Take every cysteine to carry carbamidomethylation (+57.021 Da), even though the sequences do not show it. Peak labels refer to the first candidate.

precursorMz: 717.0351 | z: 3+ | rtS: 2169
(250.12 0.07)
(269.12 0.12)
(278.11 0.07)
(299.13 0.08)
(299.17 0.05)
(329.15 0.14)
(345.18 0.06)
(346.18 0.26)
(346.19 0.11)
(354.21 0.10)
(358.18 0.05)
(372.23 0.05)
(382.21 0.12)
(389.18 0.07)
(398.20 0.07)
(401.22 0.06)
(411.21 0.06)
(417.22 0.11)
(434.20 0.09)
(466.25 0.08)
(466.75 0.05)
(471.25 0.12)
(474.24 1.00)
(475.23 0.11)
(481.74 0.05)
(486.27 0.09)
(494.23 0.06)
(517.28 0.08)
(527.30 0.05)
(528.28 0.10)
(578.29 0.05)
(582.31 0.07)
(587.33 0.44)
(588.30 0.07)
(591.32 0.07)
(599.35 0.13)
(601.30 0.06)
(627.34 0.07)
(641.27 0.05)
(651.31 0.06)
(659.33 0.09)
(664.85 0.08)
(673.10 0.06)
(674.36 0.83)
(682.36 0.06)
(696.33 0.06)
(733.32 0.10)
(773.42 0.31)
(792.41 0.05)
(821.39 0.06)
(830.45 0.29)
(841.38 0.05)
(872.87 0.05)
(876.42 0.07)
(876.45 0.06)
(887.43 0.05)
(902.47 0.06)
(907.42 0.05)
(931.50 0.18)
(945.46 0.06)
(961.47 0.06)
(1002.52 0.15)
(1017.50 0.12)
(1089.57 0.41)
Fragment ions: 329.15 y4-NH3, 346.19 y4, 382.21 b5-H2O, 417.22 y5, 434.20 internal-GVYN, 466.25 y11^2, 471.25 b6, 474.24 y6, 528.28 b7, 587.33 y7, 599.35 a8, 627.34 b8, 674.36 y8, 773.42 y9, 830.45 y10, 887.43 b10-NH3, 931.50 y11, 961.47 b11, 1002.52 y12, 1089.57 y13
Sequence: GAISAAGVYNGVSATGVSIGAGGGR, 0.99
Modifications: none
Theoretical neutral mass: 2148.0923 Da
Share of listed intensity explained: 60%
From protein: Autotransporter protein (CCNA_00290, A0A0H3C5K7)
Neutral mass: 2148.083 Da
Order taken from the database: G1-A6, Y9-G11, G22-R25

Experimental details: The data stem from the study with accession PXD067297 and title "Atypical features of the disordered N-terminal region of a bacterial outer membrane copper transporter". The origin of the sample is Caulobacter vibrioides NA1000. The sample: strain: NA1000; medium: PYE. Digestion was done with trypsin. The data come from timsTOF Pro.